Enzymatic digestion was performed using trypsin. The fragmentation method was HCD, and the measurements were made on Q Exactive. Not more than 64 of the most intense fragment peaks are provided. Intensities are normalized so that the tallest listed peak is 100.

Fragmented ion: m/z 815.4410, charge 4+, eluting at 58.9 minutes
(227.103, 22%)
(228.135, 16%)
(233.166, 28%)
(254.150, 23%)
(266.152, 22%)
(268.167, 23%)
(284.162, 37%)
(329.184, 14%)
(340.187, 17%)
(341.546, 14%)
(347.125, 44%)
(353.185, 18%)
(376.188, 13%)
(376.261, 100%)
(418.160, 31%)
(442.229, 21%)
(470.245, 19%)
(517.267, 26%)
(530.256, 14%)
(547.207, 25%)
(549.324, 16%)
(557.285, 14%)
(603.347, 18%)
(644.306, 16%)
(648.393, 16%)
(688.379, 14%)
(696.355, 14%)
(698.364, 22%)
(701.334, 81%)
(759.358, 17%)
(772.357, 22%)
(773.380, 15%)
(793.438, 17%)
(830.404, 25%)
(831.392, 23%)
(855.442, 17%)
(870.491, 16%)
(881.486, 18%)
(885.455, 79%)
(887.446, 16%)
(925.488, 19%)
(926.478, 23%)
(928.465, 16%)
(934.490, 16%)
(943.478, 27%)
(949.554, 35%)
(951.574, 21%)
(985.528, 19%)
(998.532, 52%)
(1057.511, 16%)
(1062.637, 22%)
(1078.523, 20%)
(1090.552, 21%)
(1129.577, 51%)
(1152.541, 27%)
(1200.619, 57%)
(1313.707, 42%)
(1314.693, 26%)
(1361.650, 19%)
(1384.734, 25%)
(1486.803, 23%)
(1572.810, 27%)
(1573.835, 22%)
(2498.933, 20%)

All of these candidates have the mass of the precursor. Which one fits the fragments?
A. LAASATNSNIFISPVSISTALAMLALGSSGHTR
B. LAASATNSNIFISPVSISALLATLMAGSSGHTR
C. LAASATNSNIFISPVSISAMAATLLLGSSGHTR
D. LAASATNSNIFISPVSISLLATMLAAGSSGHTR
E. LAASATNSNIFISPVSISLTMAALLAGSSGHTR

Chosen: A (LAASATNSNIFISPVSISTALAMLALGSSGHTR). Matched b and y ions: 16 for A, 11 for B, 10 for C, 11 for D and 13 for E.

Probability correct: 0.99
Peak labels: SPV-H2O internal at 266.152 | SPV internal at 284.162 | ALGS internal at 329.184 | y4 at 470.245 | y5 at 557.285 | y6 at 644.306 | y7 at 701.334 | b9 at 830.404 | y9 at 885.455 | b10-H2O at 925.488 | b10 at 943.478 | y10 at 998.532 | b11 at 1090.552 | y11 at 1129.577 | y12 at 1200.619 | y13 at 1313.707 | y14 at 1384.734 | b15 at 1486.803 | y16 at 1572.810 | b16 at 1573.835